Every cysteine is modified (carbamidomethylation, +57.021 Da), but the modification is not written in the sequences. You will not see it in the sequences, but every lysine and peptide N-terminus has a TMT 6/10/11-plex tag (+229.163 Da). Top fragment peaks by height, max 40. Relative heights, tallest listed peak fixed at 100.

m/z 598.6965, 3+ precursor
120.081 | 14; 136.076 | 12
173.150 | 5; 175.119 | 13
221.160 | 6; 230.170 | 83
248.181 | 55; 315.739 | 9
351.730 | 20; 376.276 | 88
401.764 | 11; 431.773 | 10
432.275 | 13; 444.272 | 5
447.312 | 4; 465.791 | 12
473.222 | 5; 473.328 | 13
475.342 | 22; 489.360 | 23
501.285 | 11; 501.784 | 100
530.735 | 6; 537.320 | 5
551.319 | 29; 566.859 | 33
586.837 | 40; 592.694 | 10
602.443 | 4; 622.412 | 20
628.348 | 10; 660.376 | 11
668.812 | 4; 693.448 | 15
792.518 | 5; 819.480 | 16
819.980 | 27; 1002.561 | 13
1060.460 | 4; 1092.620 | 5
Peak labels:
376.276	y1+ +K
475.342	y2+ +V
622.412	y3+ +F
693.448	y4+ +A
792.518	y5+ +V
1092.620	y9+
351.730	b2++ +KD
444.272	b5++ +GAG
1002.561	b6+ +D
501.784	b6++
551.319	b7++ +V
586.837	b8++ +A
660.376	b9++ +F
592.694	precursor-H2O+++
120.081	immonium F
230.170	whole tag
Candidates, best first: {"KDGAGDVAFVK": "almost certain"}
Elemental formula: C73[13C]12H139N16[15N]3O22; Precursor error: +1.2 ppm; Matched intensity: 61%; Bond coverage: 7 of 10; From protein: Serotransferrin (TF, P02787); Protein's organism: Homo sapiens; Measured neutral mass: 1793.068 Da; Specificity: one end was not made by the enzyme; Order not fixed by the main ion series: K1-D2, G3-G5

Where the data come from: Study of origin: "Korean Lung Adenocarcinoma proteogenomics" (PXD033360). Sample origin: Homo sapiens. Recorded for this sample: material: lung tissue; clinical group: never-smoker lung adenocarcinoma without EGFR or ALK alteration; extract: tryptic peptides, high-pH reversed-phase fraction, global proteome; fraction: 4. For digestion, trypsin was used. The peptide ions were fragmented by HCD; the mass spectrometer was Q Exactive.